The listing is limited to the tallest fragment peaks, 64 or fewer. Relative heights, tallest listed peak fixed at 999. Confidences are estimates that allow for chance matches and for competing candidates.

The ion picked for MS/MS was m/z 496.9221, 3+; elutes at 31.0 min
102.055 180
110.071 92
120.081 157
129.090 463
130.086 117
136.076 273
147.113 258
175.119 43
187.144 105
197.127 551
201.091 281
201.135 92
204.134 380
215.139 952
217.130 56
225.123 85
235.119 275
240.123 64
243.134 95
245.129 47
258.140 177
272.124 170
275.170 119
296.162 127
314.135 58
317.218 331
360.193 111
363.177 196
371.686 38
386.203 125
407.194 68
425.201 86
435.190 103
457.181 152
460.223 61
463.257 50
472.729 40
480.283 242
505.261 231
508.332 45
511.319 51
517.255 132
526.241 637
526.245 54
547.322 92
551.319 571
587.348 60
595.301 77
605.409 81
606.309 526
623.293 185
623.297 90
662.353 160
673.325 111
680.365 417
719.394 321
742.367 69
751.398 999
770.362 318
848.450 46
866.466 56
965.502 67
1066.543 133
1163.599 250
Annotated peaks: 147.113 (y1) | 275.170 (y2) | 505.261 (y4) | 606.309 (y5) | 719.394 (y6) | 866.466 (y7) | 235.119 (b2) | 363.177 (b3) | 526.241 (b4) | 623.293 (b5) | 770.362 (b6) | 130.086 (y1-NH3) | 386.203 (y3-H2O) | 848.450 (y7-H2O) | 595.301 (a5) | 742.367 (a6) | 463.257 (internal FLTT) | 102.055 (E immonium) | 110.071 (H immonium) | 120.081 (F immonium) | 136.076 (Y immonium)
Ranked matches:
- PHQYPFLTTEQK (firm, 99%)
Molecular formula: C69H101N17O20; Backbone bonds with an ion: 9 of 11; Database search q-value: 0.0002; Precursor neutral mass: 1487.744 Da

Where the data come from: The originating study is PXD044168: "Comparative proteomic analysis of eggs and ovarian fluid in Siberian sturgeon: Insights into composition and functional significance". Taxonomy: Acipenser baerii. Enzyme: trypsin. MS used: Orbitrap Exploris 480.